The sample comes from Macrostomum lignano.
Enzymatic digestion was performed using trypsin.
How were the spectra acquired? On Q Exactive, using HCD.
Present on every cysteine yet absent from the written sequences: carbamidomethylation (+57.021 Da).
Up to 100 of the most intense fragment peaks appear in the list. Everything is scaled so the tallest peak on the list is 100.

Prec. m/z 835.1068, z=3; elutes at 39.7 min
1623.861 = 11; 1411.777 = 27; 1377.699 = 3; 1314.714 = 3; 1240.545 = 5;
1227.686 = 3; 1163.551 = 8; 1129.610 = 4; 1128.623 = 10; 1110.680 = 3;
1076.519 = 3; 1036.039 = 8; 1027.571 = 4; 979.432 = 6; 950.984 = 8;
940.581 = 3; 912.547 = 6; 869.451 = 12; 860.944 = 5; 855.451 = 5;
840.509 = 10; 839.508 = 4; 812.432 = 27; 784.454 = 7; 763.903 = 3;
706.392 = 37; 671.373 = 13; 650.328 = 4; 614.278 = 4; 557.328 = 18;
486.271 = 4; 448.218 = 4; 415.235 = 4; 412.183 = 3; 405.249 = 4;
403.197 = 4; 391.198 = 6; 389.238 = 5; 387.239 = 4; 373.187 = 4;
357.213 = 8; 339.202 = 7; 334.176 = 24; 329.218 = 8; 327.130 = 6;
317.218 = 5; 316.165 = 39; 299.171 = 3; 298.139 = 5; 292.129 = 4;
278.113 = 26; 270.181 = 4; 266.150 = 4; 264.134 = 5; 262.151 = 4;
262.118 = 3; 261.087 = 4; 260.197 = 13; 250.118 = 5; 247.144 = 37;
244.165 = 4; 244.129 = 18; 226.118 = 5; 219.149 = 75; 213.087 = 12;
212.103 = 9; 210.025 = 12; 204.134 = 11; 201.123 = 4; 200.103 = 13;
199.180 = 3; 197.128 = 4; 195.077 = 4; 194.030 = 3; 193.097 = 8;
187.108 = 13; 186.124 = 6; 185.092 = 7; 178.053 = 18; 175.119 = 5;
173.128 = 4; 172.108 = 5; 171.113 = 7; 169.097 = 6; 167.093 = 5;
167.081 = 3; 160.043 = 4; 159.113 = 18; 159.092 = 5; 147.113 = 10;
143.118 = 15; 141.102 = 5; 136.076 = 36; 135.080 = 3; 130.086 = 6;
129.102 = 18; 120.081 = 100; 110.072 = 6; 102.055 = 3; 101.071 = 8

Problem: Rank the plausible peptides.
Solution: FVSVGIYNPDPSVTDKINPAELK (prob. 99%)

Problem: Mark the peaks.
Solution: 102.06 is imm(E) | 120.08 is imm(F) | 129.10 is y1-H2O | 130.09 is y1-NH3 | 136.08 is imm(Y) | 141.10 is int(PA-CO) | 143.12 is int(GI-CO) | 147.11 is y1 | 159.11 is int(VS-CO) | 167.08 is int(PS-H2O) | 169.10 is int(PA) | 171.11 is int(GI) | 173.13 is int(VT-CO) | 185.09 is int(PS) | 187.11 is int(VS) | 201.12 is int(VT) | 212.10 is int(NP) | 213.09 is int(PD) | 219.15 is a2 | 244.13 is int(DK) | 247.14 is b2 | 250.12 is int(YN-CO) | 260.20 is y2 | 270.18 is int(VGI) | 278.11 is int(YN) | 298.14 is int(PAE) | 316.17 is b3-H2O | 327.13 is int(NPD) | 334.18 is b3 | 357.21 is int(DKI) | 389.24 is y3 | 391.20 is int(IYN) | 412.18 is int(NPAE) | 415.24 is b4-H2O | 448.22 is int(GIYN) | 557.33 is y5 | 671.37 is y6 | 706.39 is y13 2+ | 763.90 is y14 2+ | 784.45 is y7 | 812.43 is y15 2+ | 860.94 is y16-NH3 2+ | 869.45 is y16 2+ | 912.55 is y8 | 950.98 is y17 2+ | 1027.57 is y9 | 1036.04 is y19 2+ | 1128.62 is y10 | 1227.69 is y11 | 1314.71 is y12 | 1411.78 is y13 | 1623.86 is y15

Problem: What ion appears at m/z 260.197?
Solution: The m/z 260.197 peak is y2, meaning the last 2 residues (LK), charge 1+.

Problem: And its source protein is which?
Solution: VWFA domain-containing protein (A0A1I8JFZ9), residues 683 to 705 (other genes whose proteins hold it: 12).

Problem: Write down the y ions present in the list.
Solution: y1, y2, y3, y5, y6, y7, y8, y9, y10, y11, y12, y13, y14, y15, y16, y17 and y19.